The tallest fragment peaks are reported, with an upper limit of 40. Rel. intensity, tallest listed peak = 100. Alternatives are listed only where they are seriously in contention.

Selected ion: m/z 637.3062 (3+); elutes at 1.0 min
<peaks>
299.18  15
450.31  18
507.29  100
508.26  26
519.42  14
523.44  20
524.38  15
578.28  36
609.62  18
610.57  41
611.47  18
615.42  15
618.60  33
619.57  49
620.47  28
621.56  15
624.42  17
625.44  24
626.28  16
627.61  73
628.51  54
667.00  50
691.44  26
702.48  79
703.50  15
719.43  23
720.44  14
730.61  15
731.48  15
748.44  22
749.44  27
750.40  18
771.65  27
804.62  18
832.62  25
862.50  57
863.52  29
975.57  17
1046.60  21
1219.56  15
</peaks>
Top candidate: VFMQ(deam)PASEGTGIIAGGAM(ox)R, more likely than not, 65%; alternatively something else, less likely, 35%
Fragment annotation: 450.31 (y4) | 507.29 (y5 or b4) | 578.28 (y6) | 610.57 (b12++) | 618.60 (y13++) | 667.00 (b13++) | 691.44 (y7) | 702.48 (y15++ or b14++) | 804.62 (y8) | 832.62 (y17++) | 1219.56 (b12)

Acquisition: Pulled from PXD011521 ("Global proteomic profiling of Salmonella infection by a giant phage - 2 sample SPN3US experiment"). Protease used: trypsin. Instrument for these spectra: LTQ Orbitrap Velos. Fragment masses are of low resolution, good to about 0.5 m/z.